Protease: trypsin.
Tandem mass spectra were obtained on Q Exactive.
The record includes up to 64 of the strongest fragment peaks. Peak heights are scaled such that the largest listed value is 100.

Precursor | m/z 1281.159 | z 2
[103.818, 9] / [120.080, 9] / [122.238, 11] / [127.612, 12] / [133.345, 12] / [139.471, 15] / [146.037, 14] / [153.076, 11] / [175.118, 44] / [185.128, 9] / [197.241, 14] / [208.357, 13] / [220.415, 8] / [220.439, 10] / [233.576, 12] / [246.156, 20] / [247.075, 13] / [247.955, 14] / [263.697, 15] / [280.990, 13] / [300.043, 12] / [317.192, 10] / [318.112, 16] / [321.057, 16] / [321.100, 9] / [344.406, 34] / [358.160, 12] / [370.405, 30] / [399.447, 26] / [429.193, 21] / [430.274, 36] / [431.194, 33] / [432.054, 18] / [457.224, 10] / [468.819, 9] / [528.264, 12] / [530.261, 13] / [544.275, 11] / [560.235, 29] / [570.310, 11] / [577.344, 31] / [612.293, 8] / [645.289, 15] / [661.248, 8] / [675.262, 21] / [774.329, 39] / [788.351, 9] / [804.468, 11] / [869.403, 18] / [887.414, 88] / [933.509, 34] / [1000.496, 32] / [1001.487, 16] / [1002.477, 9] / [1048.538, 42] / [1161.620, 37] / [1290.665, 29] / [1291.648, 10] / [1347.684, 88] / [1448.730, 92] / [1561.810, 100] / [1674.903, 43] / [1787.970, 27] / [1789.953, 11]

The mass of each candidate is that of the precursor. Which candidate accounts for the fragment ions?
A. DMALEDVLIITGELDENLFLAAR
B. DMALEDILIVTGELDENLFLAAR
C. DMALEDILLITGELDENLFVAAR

The answer is A. Looking at matched b and y ions, we get 23 for A, 18 for B and 9 for C.

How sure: firm, 99%
What each peak is: y14+ (1561.810); y13+ (1448.730); y12+ (1347.684); b8+ (887.414); y1+ (175.118); y15+ (1674.903); y9+ (1048.538); b7+ (774.329); y10+ (1161.620); y4+ (430.274); y8+ (933.509); b4+ (431.194); b9+ (1000.496); y5+ (577.344); b5+ (560.235); y11+ (1290.665); y16+ (1787.970); int(ALED) (429.193); b6+ (675.262); y2+ (246.156); b8-H2O+ (869.403); b3+ (318.112); b2+ (247.075); int(LED) (358.160); y7+ (804.468); int(LEDV) (457.224); y3+ (317.192); int(AL) (185.128); imm. F (120.080)